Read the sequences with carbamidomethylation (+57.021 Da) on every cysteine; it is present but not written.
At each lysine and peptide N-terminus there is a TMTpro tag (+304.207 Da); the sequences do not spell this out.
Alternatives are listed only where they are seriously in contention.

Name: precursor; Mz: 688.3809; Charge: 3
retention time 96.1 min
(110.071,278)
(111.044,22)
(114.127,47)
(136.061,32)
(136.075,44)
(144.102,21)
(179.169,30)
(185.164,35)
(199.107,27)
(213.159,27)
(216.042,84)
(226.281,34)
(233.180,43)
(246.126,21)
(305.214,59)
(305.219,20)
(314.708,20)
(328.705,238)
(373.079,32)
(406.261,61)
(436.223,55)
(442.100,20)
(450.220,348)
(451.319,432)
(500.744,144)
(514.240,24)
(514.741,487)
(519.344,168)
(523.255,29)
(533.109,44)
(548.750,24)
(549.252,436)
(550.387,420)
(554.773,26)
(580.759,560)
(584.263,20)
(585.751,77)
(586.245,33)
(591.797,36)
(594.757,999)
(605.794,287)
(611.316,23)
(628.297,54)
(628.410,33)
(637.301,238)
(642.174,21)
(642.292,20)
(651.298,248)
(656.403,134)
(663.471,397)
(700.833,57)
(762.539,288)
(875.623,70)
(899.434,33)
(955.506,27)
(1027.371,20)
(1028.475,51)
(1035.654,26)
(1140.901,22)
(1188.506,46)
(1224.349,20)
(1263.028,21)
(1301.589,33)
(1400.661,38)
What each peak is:
- y1 +K, 451.319
- y2 +V, 550.387
- y3 +L, 663.471
- y4 +V, 762.539
- y5 +I, 875.623
- y6 +C, 1035.654
- b1 +T, 406.261
- b2 +L, 519.344
- b3 +H, 656.403
- b3(2+), 328.705
- b4 +Y[Phospho], 899.434
- b4(2+), 450.220
- b5 +E, 1028.475
- b5(2+), 514.741
- b6 +C, 1188.506
- b6(2+), 594.757
- b7 +I, 1301.589
- b7(2+), 651.298
- b8 +V, 1400.661
- b8(2+), 700.833
- b6-H2O(2+), 585.751
- b7-H2O(2+), 642.292
- a3, 628.410
- internal-IV-CO, 185.164
- internal-IV, 213.159
- internal-Y[Phospho]E, 373.079
- internal-Y[Phospho]EC, 533.109
- immonium H, 110.071
- immonium Y, 136.075
- immonium Y(ph), 216.042
- whole tag, 305.214
Candidate: TLHY[Phospho]ECIVLVK, 99%
Molecular formula: C79[13C]14H154N17[15N]4O26PS | Share of listed intensity explained: 68% | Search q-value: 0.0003 | From protein: ADP-sugar pyrophosphatase (NUDT5, Q9UKK9) | Position in protein: 71-81 | Observed mass: 2062.121 Da | Order not fixed by the main ion series: none

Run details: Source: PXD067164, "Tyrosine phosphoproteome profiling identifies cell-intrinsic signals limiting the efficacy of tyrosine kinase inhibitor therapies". The sample was taken from Homo sapiens. The sample was digested using trypsin. The instrument in this experiment was Orbitrap Exploris 480; ions were fragmented by HCD.